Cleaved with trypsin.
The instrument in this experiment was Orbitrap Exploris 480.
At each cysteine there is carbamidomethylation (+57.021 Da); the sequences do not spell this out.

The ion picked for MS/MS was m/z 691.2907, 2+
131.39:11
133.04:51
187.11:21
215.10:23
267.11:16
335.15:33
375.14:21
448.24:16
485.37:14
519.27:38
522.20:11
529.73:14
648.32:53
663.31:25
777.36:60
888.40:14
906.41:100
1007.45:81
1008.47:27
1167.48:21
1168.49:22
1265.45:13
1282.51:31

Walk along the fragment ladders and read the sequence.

Precursor m/z = 691.2907, charge = 2+, neutral mass = 1380.567 Da.

The y-ion series, read from the C-terminus, with a start of 19.018 (water plus a proton):
y2 335.15: +316.13 = maybe C(+57.02) + R; order not shown
y3 448.24: +113.09 = L/I
y4 519.27: +71.03 = A
y5 648.32: +129.05 = E
y6 777.36: +129.04 = E
y7 906.41: +129.05 = E
y8 1007.45: +101.04 = T
y9 1167.48: +160.03 = C(+57.02)
y10 1282.51: +115.03 = D
Subtract the last y ion from the whole peptide (MH+): 99.06 = V

b series | from N-terminus | start H+ (1.007):
b2 215.10: +214.09 = maybe D + V; order not shown
b3 375.14: +160.04 = C(+57.02)

Together the steps give VDCTEEEAL[gap 316.13], with each open stretch written as its mass. Leu and Ile weigh the same, so both are written L.

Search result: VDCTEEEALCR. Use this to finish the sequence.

- C(cam)R: calculated 316.132, observed 316.13
Whole peptide: calculated 1380.565 Da, measured 1380.567.

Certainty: 99%
Fragment assignments: Imm-C(cam) (133.04) | a2 (187.11) | b2 (215.10) | y2 (335.15) | b3 (375.14) | y3 (448.24) | y4 (519.27) | y5 (648.32) | y6 (777.36) | y7-H2O (888.40) | y7 (906.41) | y8 (1007.45) | y9 (1167.48) | y9 isotope (1168.49) | y10 (1282.51)